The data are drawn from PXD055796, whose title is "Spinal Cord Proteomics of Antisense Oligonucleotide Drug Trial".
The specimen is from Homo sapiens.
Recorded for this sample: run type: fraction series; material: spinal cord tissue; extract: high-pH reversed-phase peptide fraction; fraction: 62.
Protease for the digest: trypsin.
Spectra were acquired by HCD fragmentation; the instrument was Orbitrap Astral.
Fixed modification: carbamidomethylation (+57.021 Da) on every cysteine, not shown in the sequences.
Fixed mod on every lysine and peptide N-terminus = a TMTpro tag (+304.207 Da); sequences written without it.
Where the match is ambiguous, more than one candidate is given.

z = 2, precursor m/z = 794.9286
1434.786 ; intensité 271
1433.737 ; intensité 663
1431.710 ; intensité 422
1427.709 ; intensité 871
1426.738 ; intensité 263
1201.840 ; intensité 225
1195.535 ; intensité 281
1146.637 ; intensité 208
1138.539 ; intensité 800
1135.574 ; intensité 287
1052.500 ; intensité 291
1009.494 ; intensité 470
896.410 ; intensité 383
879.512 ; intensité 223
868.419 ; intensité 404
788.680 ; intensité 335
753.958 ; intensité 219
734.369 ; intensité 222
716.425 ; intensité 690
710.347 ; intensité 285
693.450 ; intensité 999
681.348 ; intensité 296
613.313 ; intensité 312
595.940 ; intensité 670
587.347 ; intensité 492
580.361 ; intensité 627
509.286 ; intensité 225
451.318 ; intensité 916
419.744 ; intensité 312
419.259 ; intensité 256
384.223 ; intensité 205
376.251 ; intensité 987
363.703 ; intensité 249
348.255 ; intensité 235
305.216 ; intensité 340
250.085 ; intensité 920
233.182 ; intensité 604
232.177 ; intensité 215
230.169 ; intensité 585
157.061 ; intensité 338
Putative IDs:
- ACSSGELEK | near certain
Mods: only the fixed ones | Explained intensity: 38% | Cleavages seen: 5 of 8 | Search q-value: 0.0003 | From protein: Protein Wnt-4 (WNT4, P56705) | Organism: Homo sapiens
Assigned peaks: y1 451.32 | y2 580.36 | y3 693.45 | y5 879.51 | b1 376.25 | b4 710.35 | b6 896.41 | b7 1009.49 | b8 1138.54 | a1 348.26 | a6 868.42 | intact tag 305.22